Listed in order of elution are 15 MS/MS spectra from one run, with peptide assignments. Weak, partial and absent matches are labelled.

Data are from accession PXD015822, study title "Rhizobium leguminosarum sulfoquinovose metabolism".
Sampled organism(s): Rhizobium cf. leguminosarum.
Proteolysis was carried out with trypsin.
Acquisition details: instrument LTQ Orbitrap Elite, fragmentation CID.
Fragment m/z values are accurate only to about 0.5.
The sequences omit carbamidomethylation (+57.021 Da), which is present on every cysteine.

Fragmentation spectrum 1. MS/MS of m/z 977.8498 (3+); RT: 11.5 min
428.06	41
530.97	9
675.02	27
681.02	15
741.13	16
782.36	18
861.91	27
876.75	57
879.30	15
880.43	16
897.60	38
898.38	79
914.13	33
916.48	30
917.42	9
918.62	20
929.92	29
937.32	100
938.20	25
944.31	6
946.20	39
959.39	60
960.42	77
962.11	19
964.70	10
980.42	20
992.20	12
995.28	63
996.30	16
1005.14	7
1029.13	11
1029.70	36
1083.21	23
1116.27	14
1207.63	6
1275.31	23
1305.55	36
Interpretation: unassigned
Precursor neutral mass: 2930.528 Da

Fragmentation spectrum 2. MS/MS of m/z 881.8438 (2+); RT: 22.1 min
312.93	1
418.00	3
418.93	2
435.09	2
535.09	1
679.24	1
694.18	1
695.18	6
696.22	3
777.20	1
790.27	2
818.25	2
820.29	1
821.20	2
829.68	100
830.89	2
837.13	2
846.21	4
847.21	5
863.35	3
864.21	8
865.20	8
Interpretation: not identified
Precursor neutral mass: 1761.673 Da

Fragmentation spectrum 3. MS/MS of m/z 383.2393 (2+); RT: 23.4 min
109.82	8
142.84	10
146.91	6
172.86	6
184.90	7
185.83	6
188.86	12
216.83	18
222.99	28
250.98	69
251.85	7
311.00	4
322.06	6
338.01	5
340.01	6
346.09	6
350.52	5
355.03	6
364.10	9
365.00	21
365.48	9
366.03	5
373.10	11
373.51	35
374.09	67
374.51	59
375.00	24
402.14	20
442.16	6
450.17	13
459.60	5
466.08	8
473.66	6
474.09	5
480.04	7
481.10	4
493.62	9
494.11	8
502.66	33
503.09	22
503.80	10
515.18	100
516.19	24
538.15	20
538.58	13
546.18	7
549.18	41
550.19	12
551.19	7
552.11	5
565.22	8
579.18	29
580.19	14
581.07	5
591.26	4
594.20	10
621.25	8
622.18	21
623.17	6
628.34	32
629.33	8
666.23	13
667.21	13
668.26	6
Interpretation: no peptide assigned
Precursor neutral mass: 764.464 Da

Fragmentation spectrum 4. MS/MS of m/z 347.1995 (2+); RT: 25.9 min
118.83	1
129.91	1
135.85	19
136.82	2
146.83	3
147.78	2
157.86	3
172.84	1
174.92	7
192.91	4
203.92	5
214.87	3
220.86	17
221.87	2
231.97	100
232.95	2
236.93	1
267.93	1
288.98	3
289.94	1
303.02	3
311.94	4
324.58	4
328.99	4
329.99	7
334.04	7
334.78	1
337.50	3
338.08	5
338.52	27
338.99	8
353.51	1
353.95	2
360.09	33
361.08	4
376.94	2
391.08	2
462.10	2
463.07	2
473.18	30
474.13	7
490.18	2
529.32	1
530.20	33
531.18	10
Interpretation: YGIGVGK
How sure: 0.95
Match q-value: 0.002
Precursor neutral mass: 692.384 Da
Residues the ladder does not order: V5-G6
Peak labels:
| m/z | ion |
|---|---|
| 146.83 | y1 |
| 303.02 | y3 |
| 360.09 | y4 |
| 473.18 | y5 |
| 530.20 | y6 |
| 220.86 | b2 |
| 334.04 | b3 |
| 192.91 | a2 |
| 462.10 | a5 |
| 338.08 | p-H2O^2 |
| 338.99 | p-NH3^2 |
| 361.08 | y4 iso1 |
| 474.13 | y5 iso1 |
| 531.18 | y6 iso1 |

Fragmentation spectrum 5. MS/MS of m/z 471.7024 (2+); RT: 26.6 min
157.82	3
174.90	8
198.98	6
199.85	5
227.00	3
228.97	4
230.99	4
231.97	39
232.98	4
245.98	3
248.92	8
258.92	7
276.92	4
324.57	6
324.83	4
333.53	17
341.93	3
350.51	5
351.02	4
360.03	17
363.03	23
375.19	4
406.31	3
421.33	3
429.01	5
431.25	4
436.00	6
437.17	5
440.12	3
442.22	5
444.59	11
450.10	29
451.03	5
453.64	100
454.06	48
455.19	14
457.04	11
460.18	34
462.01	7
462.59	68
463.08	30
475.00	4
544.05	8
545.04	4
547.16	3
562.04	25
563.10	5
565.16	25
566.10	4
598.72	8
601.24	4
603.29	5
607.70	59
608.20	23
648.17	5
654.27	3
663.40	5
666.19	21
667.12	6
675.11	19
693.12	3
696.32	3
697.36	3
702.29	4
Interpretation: EFTDSMGR
How sure: 0.95
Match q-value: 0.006
Precursor neutral mass: 941.390 Da
Residues the ladder does not order: E1-F2, G7-R8
Peak labels:
| m/z | ion |
|---|---|
| 231.97 | y2 |
| 363.03 | y3 |
| 450.10 | y4 |
| 565.16 | y5 |
| 666.19 | y6 |
| 333.53 | y6^2 |
| 276.92 | b2 |
| 547.16 | y5-H2O |
| 648.17 | y6-H2O |
| 258.92 | b2-H2O |
| 360.03 | b3-H2O |
| 475.00 | b4-H2O |
| 562.04 | b5-H2O |
| 693.12 | b6-H2O |
| 248.92 | a2 |
| 462.59 | p-H2O^2 |
| 451.03 | y4 iso1 |
| 563.10 | b5-H2O iso1 |
| 566.10 | y5 iso1 |
| 667.12 | y6 iso1 |

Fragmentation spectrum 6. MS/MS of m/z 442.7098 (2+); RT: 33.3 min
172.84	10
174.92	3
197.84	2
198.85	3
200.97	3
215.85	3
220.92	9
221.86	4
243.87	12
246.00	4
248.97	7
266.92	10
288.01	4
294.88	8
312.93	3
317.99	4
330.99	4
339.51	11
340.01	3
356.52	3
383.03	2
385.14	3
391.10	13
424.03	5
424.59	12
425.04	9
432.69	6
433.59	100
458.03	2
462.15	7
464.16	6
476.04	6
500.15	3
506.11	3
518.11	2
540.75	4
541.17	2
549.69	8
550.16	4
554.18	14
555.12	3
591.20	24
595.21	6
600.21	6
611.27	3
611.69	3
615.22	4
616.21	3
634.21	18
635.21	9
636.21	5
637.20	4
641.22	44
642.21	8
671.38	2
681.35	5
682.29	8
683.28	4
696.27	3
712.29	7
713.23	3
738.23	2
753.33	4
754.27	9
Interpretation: DGASYPFK
How sure: 0.95
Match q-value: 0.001
Precursor neutral mass: 883.405 Da
Residues the ladder does not order: D1-G2
Peak labels:
| m/z | ion |
|---|---|
| 391.10 | y3 |
| 554.18 | y4 |
| 641.22 | y5 |
| 712.29 | y6 |
| 172.84 | b2 |
| 243.87 | b3 |
| 330.99 | b4 |
| 591.20 | b6 |
| 738.23 | b7 |
| 476.04 | b5-H2O |
| 433.59 | p-H2O^2 |
| 555.12 | y4 iso1 |
| 642.21 | y5 iso1 |
| 713.23 | y6 iso1 |

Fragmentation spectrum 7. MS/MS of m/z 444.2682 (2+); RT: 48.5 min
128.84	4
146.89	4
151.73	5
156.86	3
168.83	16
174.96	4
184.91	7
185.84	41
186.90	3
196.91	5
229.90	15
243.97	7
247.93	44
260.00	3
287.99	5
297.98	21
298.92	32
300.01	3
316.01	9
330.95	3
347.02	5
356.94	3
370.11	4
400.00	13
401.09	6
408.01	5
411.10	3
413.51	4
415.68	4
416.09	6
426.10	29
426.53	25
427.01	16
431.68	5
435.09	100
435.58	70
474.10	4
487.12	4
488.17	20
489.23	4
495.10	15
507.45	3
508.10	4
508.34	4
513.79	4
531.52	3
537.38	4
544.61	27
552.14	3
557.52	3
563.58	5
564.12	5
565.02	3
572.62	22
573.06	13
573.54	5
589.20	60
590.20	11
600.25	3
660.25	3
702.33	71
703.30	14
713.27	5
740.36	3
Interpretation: GQLTSLLR
How sure: 0.95
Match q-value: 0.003
From protein: Class I SAM-dependent methyltransferase (HLI17_23735, A0A7Y2R8B9)
Precursor neutral mass: 886.522 Da
Residues the ladder does not order: G1-Q2
Peak labels:
| m/z | ion |
|---|---|
| 174.96 | y1 |
| 287.99 | y2 |
| 401.09 | y3 |
| 488.17 | y4 |
| 589.20 | y5 |
| 702.33 | y6 |
| 185.84 | b2 |
| 298.92 | b3 |
| 400.00 | b4 |
| 487.12 | b5 |
| 600.25 | b6 |
| 713.27 | b7 |
| 168.83 | b2-NH3 |
| 435.09 | p-H2O^2 |
| 489.23 | y4 iso1 |
| 590.20 | y5 iso1 |
| 703.30 | y6 iso1 |

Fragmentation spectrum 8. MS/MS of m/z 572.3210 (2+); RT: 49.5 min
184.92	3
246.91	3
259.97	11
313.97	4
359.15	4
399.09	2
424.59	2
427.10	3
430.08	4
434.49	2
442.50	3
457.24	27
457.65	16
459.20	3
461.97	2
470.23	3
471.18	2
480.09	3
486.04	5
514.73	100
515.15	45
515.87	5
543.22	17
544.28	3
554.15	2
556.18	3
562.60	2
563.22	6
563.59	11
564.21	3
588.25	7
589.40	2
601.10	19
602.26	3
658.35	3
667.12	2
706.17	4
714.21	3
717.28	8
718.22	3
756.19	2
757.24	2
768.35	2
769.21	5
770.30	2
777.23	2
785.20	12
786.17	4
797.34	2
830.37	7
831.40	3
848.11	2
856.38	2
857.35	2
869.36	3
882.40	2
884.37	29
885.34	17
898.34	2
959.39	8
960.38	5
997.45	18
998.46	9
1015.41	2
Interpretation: DDRVDLAVLK
How sure: 0.99
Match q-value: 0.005
Precursor neutral mass: 1142.627 Da
Residues the ladder does not order: R3-V4
Peak labels:
| m/z | ion |
|---|---|
| 259.97 | y2 |
| 359.15 | y3 |
| 430.08 | y4 |
| 543.22 | y5 |
| 658.35 | y6 |
| 457.24 | y8^2 |
| 514.73 | y9^2 |
| 486.04 | b4 |
| 601.10 | b5 |
| 714.21 | b6 |
| 785.20 | b7 |
| 884.37 | b8 |
| 997.45 | b9 |
| 544.28 | y5 iso1 |
| 602.26 | b5 iso1 |
| 786.17 | b7 iso1 |
| 885.34 | b8 iso1 |
| 998.46 | b9 iso1 |

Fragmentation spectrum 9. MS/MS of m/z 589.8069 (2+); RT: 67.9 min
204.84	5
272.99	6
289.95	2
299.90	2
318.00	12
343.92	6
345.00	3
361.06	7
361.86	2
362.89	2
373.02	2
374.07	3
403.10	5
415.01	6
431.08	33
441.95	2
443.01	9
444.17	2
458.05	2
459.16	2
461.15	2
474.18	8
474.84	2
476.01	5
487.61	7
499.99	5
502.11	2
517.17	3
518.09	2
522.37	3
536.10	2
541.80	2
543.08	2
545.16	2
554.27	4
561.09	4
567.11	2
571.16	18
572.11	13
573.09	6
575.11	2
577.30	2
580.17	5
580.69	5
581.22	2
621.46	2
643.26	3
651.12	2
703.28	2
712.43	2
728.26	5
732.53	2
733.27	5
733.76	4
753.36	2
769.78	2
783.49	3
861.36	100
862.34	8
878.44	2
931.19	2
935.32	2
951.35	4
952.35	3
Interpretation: FGIPLDEYPK
How sure: 0.55
Precursor neutral mass: 1177.599 Da
Peak labels:
| m/z | ion |
|---|---|
| 536.10 | y4 |
| 861.36 | y7 |
| 431.08 | y7^2 |
| 204.84 | b2 |
| 318.00 | b3 |
| 415.01 | b4 |
| 643.26 | b6 |
| 299.90 | b3-H2O |
| 862.34 | y7 iso1 |

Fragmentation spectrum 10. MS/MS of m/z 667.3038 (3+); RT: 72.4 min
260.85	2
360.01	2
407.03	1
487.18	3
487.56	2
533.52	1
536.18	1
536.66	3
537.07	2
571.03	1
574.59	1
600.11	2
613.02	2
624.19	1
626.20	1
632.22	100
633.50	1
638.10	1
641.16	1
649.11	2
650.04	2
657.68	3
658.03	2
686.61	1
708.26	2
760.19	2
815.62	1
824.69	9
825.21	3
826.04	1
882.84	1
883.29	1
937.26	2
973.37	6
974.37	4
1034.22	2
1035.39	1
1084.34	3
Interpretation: no confident match
Precursor neutral mass: 1998.890 Da

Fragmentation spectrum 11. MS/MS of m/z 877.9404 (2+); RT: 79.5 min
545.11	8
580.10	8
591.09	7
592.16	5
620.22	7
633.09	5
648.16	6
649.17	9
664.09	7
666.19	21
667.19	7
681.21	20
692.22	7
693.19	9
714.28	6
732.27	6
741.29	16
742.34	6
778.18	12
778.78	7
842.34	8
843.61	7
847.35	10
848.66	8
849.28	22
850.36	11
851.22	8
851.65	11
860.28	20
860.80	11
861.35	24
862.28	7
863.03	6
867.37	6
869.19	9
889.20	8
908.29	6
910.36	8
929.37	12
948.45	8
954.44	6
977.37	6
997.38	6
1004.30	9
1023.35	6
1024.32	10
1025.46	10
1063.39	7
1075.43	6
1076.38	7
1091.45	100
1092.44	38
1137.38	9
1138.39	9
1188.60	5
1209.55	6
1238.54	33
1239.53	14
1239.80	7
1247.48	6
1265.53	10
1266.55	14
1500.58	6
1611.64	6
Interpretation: unidentified
Precursor neutral mass: 1753.866 Da

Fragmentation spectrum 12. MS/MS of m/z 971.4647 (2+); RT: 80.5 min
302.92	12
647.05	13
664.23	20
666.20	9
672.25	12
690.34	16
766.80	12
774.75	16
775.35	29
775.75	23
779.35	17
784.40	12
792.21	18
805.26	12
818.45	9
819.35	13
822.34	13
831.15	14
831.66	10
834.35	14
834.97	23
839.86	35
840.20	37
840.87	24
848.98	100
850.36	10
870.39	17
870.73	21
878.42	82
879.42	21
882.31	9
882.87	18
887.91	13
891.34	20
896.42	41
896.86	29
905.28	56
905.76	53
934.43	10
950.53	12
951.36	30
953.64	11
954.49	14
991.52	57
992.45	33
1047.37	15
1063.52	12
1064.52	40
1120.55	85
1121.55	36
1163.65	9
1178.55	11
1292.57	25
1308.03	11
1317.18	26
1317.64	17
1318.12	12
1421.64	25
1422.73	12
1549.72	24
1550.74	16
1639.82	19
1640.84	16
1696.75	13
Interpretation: unknown
Precursor neutral mass: 1940.915 Da

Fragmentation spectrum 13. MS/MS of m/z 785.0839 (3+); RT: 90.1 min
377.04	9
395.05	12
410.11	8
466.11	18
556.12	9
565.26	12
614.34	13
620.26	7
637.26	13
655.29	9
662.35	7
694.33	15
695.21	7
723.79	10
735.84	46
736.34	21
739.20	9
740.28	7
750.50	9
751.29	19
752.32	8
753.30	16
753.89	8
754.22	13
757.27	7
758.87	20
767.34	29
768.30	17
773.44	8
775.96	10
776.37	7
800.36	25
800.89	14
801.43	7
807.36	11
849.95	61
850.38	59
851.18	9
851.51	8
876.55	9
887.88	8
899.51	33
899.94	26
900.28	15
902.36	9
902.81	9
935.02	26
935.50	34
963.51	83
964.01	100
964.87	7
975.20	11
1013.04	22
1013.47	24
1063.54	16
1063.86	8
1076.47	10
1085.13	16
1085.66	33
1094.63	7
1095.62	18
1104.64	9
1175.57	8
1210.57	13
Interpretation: LAGSVGAVVEGWNGFAVLHTAAAR
How sure: 0.90
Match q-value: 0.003
Precursor neutral mass: 2352.230 Da
Residues the ladder does not order: L1-A2, G3-S4, G11-W12, N13-A16, V17-R24
Peak labels:
| m/z | ion |
|---|---|
| 614.34 | y12^2 |
| 735.84 | y14^2 |
| 800.36 | y15^2 |
| 849.95 | y16^2 |
| 899.51 | y17^2 |
| 935.02 | y18^2 |
| 963.51 | y19^2 |
| 1013.47 | y20^2 |
| 1085.13 | y22^2 |
| 556.12 | b7 |
| 655.29 | b8 |
| 758.87 | b16^2 |
| 1095.62 | y11-H2O |

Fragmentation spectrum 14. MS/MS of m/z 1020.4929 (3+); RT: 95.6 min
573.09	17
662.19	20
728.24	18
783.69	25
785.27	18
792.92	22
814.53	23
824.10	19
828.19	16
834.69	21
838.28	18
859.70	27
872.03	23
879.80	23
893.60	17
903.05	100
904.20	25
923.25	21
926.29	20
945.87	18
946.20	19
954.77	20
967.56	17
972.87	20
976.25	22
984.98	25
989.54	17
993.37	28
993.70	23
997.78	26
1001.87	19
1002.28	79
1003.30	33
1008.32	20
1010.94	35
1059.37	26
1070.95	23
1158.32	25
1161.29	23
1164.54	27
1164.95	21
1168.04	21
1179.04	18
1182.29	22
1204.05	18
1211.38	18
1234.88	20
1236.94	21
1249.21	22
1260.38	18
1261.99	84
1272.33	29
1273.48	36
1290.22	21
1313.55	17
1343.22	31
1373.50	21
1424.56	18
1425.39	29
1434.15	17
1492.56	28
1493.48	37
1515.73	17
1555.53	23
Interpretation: none found
Precursor neutral mass: 3058.457 Da

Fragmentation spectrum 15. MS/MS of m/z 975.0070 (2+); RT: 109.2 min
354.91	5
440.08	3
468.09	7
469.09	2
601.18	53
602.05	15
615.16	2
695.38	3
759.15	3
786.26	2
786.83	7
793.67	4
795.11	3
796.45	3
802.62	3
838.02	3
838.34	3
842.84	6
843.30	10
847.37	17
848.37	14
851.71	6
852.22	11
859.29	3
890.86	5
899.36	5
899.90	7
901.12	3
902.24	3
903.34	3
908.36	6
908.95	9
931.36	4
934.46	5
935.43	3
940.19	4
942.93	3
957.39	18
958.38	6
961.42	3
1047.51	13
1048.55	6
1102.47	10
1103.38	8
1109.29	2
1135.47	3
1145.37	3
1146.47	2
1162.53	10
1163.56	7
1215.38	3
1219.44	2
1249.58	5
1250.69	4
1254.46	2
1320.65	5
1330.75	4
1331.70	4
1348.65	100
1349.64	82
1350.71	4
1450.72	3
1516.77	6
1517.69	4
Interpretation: RTYAELISLDSVPAWLD
How sure: 0.95
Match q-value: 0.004
Precursor neutral mass: 1947.999 Da
Residues the ladder does not order: R1-I7, P13-A14
Peak labels:
| m/z | ion |
|---|---|
| 601.18 | y5 |
| 1102.47 | y10 |
| 847.37 | b7 |
| 934.46 | b8 |
| 1047.51 | b9 |
| 1162.53 | b10 |
| 1249.58 | b11 |
| 1348.65 | b12 |
| 1516.77 | b14 |
| 852.22 | b15^2 |
| 908.95 | b16^2 |
| 1330.75 | b12-H2O |
| 1331.70 | b12-NH3 |
| 1320.65 | a12 |
| 602.05 | y5 iso1 |
| 935.43 | b8 iso1 |
| 1048.55 | b9 iso1 |
| 1103.38 | y10 iso1 |
| 1163.56 | b10 iso1 |
| 1250.69 | b11 iso1 |
| 1349.64 | b12 iso1 |
| 1517.69 | b14 iso1 |